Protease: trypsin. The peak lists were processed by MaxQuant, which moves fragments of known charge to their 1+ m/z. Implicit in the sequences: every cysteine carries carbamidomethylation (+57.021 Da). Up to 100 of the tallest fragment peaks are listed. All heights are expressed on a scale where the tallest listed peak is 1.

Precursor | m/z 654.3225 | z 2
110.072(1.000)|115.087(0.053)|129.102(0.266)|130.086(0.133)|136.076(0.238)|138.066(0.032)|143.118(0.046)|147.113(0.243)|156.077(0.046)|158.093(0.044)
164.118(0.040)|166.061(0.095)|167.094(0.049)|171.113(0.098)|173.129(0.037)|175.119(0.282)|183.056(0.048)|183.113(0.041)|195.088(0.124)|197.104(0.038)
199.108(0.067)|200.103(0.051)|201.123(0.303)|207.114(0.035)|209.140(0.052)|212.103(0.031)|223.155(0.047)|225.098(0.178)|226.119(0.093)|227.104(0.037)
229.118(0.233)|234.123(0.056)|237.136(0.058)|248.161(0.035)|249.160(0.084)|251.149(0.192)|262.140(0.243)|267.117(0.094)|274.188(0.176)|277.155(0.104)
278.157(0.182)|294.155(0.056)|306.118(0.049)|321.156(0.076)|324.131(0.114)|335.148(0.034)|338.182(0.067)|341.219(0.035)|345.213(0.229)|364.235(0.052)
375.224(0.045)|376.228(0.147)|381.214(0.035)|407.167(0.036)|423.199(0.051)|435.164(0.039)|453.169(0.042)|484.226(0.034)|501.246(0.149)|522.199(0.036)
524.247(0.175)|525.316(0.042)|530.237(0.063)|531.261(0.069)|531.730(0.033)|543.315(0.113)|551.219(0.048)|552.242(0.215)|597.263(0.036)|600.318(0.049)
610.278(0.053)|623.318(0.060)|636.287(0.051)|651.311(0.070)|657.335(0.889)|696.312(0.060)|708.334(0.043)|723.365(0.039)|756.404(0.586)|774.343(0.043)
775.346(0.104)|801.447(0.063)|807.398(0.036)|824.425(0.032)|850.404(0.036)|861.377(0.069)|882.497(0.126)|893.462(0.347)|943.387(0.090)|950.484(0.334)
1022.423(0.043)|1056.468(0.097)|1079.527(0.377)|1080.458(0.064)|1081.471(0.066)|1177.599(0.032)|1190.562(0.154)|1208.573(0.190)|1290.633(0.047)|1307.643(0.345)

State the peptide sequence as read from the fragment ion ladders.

Precursor neutral mass is 1306.630 Da (m/z 654.3225, charge state 2+).

y-ion series, C-terminus onward, starting at 19.018 (water plus a proton):
y1 175.119: +156.101 = R
y2 338.182: +163.063 = Y
y3 501.246: +163.064 = Y
y4 600.318: +99.072 = V
y5 657.335: +57.017 = G
y6 756.404: +99.069 = V
y7 893.462: +137.058 = H
y8 950.484: +57.022 = G
y9 1079.527: +129.043 = E
y10 1208.573: +129.046 = E
Delta (MH+ - last y): 99.06 = V

b ions read from the N-terminal end; the starting point is a proton (1.007):
b2 229.118: +228.111 = a gap that could be D + L/I, or E + V, or M + P
b(n) 552.242: +323.124 = a gap that could be H + W
b(n) 651.311: +99.069 = V
b(n) 708.334: +57.023 = G
b(n) 807.398: +99.064 = V
Taking water and the last b ion from MH+ leaves 482.23 = an open gap

The matched peptide reads VEEGHVGVYYR and has a calculated mass of 1306.631 Da.

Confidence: 99%
Peak identities: 175.119 [y1+], 338.182 [y2+], 501.246 [y3+], 600.318 [y4+], 657.335 [y5+], 756.404 [y6+], 893.462 [y7+], 950.484 [y8+], 1079.527 [y9+], 1208.573 [y10+], 229.118 [b2+], 552.242 [b5+], 651.311 [b6+], 708.334 [b7+], 807.398 [b8+], 158.093 [y1-NH3+], 321.156 [y2-NH3+], 531.261 [y9-H2O++], 1190.562 [y10-H2O+], 201.123 [a2+], 524.247 [a5+], 623.318 [a6+], 1307.643 [prec+], 167.094 [internal GH-CO], 195.088 [internal GH], 209.140 [internal HV-CO], 237.136 [internal HV], 294.155 [internal GHV], 306.118 [internal EGH-H2O], 324.131 [internal EGH], 423.199 [internal EGHV], 110.072 [imm. H], 136.076 [imm. Y]